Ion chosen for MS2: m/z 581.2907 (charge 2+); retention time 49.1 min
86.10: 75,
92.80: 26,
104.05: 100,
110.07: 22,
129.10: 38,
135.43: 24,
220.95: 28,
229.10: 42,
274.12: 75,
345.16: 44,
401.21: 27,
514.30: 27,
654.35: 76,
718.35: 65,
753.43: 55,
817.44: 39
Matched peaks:
ion	m/z
y3	401.21
y4	514.30
y6	718.35
y7	817.44
b3	274.12
b4	345.16
y7-CH4SO	753.43
imm. L/I	86.10
imm. M	104.05
Candidate sequences:
#1 AAMAVGM[+15.9949]LPER, 99%
PTMs: oxidation on M7 | Elemental formula: C48H84N14O15S2 | Monoisotopic mass: 1160.5682 Da | Mass error: -1.2 ppm | Backbone bonds with an ion: 5 of 10 | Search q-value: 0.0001 | Measured neutral mass: 1160.567 Da | Order taken from the database: A1-M3, G6-M7, P9-R11

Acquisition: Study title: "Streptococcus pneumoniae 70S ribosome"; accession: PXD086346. Species: Streptococcus pneumoniae TIGR4. Sample conditions: strain: TIGR4; material: purified 70S ribosome; extract: in-gel trypsin digest, three gel slices. The enzyme used for digestion was trypsin. Data acquired on Q Exactive HF.